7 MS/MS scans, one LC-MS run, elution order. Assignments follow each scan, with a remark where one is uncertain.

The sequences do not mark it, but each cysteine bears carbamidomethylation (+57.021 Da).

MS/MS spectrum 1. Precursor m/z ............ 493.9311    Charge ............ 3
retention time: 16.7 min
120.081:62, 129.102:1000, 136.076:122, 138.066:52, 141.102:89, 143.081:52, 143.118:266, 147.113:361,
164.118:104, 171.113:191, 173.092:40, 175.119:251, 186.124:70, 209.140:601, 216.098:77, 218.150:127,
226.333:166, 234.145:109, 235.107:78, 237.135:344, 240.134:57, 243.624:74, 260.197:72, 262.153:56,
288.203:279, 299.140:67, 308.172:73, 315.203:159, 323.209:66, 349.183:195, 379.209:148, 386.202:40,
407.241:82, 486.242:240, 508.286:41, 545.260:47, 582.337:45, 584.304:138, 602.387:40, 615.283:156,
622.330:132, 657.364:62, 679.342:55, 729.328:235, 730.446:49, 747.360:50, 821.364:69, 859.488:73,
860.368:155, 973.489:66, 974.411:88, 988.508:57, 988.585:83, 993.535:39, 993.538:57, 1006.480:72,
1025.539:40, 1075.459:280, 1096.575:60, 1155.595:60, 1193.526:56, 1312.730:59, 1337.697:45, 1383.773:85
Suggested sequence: AAN(deam)KTPPKSPGDPAK
Match probability: 75%
Labelled peaks:
- y_1, 147.113
- y_2, 218.150
- y_3, 315.203
- y_13, 1337.697
- b_2, 143.081
- b_4, 386.202
- b_6, 584.304
- b_10, 993.535
- y_1-H2O, 129.102

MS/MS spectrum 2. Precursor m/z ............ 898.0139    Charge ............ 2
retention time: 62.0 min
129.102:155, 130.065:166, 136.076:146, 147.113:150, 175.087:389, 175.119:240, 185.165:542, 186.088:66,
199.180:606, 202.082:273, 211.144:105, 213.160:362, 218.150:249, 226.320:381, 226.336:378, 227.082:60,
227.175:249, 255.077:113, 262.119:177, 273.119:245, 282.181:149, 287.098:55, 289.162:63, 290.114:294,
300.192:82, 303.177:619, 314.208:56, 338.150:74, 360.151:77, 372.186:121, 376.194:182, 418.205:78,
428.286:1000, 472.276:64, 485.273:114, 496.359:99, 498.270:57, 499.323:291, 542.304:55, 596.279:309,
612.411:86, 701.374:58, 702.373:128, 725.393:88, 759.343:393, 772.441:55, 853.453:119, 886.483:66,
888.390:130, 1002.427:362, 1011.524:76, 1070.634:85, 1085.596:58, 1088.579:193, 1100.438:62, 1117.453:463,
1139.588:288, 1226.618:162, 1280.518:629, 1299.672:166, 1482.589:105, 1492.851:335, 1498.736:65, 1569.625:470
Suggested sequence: ILIRPLYSNPPLN(deam)GAR
Match probability: 75%
Labelled peaks:
- y_1, 175.119
- y_3, 303.177
- y_4, 418.205
- y_7, 725.393
- y_12, 1299.672
- b_2, 227.175
- b_4, 496.359
- b_9, 1070.634
- b_13, 1492.851
- a_2, 199.180
- immonium Y, 136.076

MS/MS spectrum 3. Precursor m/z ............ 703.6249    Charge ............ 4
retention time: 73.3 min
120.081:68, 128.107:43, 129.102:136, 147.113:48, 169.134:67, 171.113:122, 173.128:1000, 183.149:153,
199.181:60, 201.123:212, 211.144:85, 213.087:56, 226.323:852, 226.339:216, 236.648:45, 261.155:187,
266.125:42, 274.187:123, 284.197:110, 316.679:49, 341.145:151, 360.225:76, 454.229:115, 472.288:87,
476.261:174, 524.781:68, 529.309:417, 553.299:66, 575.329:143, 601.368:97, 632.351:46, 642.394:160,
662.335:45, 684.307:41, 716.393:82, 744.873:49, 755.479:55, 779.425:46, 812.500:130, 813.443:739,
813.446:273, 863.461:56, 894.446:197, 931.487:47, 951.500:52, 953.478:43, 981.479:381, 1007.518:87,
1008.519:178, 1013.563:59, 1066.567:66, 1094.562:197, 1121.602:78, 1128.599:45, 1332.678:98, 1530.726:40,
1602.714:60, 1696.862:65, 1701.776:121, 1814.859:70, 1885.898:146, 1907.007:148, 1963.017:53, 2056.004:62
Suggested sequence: GNPEPSVHCARPDGGAVLALGLLGPVTR isolated at M+1
Match probability: 90%
Chemical formula: C121H200N38O37S
Bonds covered: 9 of 27
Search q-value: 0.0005
Labelled peaks:
- y_4, 472.288
- y_4++, 236.648
- y_5, 529.309
- y_6, 642.394
- y_7, 755.479
- y_8, 812.500
- b_16, 1602.714
- b_17, 1701.776
- b_18, 1814.859
- b_19, 1885.898
- b_21, 2056.004

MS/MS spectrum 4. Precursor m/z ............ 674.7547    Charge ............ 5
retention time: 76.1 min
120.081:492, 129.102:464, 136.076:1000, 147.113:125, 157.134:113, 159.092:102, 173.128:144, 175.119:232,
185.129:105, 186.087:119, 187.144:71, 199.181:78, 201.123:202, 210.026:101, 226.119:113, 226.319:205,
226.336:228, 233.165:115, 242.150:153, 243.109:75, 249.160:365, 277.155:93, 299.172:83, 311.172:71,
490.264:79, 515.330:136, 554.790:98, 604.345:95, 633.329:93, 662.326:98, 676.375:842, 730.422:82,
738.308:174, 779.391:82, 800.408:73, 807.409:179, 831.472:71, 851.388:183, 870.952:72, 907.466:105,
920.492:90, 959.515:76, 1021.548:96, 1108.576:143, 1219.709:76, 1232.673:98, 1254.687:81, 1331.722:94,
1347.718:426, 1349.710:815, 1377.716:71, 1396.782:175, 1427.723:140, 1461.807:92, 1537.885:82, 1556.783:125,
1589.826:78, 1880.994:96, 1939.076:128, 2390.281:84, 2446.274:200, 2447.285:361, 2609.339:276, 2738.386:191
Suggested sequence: YLGQGLQYGSFTDLRHPTDLLSHPLPMRR isolated at M+1
Match probability: 60%
Labelled peaks:
- y_1, 175.119
- y_10, 1219.709
- y_16, 1939.076
- y_21, 2446.274
- y_22, 2609.339
- b_2, 277.155
- a_2, 249.160
- internal-GQG, 243.109
- internal-LGQ, 299.172
- immonium F, 120.081
- immonium Y, 136.076
- y_21 isotope, 2447.285

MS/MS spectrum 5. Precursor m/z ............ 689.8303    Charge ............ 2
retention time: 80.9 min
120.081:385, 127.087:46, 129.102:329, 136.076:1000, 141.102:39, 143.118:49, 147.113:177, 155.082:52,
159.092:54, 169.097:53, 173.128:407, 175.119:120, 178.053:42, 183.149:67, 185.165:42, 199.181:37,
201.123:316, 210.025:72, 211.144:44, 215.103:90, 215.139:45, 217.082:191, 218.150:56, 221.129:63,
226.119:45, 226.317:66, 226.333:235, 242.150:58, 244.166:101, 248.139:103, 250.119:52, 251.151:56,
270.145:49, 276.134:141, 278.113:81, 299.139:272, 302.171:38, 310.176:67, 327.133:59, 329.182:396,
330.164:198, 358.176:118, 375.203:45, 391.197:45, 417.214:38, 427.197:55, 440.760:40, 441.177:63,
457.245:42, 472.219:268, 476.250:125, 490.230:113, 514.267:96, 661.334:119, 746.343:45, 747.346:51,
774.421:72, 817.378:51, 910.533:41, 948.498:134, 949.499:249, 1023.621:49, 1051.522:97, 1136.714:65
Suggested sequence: YYNYIFGFYK isolated at M+1
Match probability: 98%
Chemical formula: C72H88N12O16
Bonds covered: 8 of 9
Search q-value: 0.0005
Labelled peaks:
- y_1, 147.113
- y_2, 310.176
- y_3, 457.245
- y_4, 514.267
- y_5, 661.334
- y_6, 774.421
- y_8, 1051.522
- b_2, 327.133
- b_3, 441.177
- y_1-H2O, 129.102
- a_2, 299.139
- internal-NYI, 391.197
- immonium F, 120.081
- immonium Y, 136.076

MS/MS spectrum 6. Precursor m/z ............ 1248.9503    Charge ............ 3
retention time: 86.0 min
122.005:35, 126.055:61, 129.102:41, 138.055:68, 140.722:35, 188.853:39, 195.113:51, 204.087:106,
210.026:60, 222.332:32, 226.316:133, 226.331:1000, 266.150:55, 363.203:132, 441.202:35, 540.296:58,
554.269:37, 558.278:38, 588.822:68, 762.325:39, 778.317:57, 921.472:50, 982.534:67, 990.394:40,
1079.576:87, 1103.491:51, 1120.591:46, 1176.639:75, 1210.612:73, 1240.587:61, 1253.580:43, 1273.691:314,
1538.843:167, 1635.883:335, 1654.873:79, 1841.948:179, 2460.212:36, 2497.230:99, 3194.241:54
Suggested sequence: SNALYQDTLPEEDTDGFVIPPPAPPPPPGSAQAGVAK isolated at M+1
Match probability: 40%
Also possible: SN(deam)ALYQDTLPEEDTDGFVIPPPAPPPPPGSAQAGVAK (prob. 15%)
A deamidated peptide is hard to tell from a heavier isotope of the unmodified one.
Labelled peaks, assuming the first:
- y_11, 982.534
- y_12, 1079.576
- y_12++, 540.296
- y_13, 1176.639
- y_13++, 588.822
- y_14, 1273.691
- y_17, 1538.843
- y_18, 1635.883
- y_1-H2O, 129.102
- internal-PPA, 266.150
- internal-PPPA, 363.203

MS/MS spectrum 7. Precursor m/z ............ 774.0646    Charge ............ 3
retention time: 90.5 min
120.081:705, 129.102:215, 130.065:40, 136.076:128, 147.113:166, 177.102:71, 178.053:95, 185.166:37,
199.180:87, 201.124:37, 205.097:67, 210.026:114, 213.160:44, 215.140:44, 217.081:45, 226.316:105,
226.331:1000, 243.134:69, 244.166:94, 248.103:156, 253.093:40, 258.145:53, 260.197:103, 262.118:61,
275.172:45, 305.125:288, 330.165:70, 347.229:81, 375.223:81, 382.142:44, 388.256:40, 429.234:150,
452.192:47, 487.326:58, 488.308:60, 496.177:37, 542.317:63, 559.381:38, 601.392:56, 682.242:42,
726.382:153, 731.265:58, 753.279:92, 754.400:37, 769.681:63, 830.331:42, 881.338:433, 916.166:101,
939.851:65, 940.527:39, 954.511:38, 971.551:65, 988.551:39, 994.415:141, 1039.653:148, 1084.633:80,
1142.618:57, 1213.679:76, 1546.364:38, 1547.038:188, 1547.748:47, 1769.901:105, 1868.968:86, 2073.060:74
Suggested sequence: N(deam)GGHEADAQILELNQQLLDLK
Match probability: 90%
Chemical formula: C99H162N28O36
Bonds covered: 13 of 20
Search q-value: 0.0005
Labelled peaks:
- y_1, 147.113
- y_2, 260.197
- y_3, 375.223
- y_4, 488.308
- y_5, 601.392
- y_8, 971.551
- y_9, 1084.633
- y_10, 1213.679
- b_5, 496.177
- b_7, 682.242
- b_8, 753.279
- b_9, 881.338
- b_10, 994.415
- y_1-H2O, 129.102

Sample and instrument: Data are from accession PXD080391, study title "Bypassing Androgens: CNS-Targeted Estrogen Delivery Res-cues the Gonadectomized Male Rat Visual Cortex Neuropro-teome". Sample from Rattus norvegicus. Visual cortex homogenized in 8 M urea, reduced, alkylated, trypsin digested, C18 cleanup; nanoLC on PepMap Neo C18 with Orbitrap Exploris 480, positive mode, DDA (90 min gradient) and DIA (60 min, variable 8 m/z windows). Recorded for this sample: strain: Brown Norway; material: visual cortex. The proteins were cleaved with trypsin. Analysis was carried out on Orbitrap Exploris 480.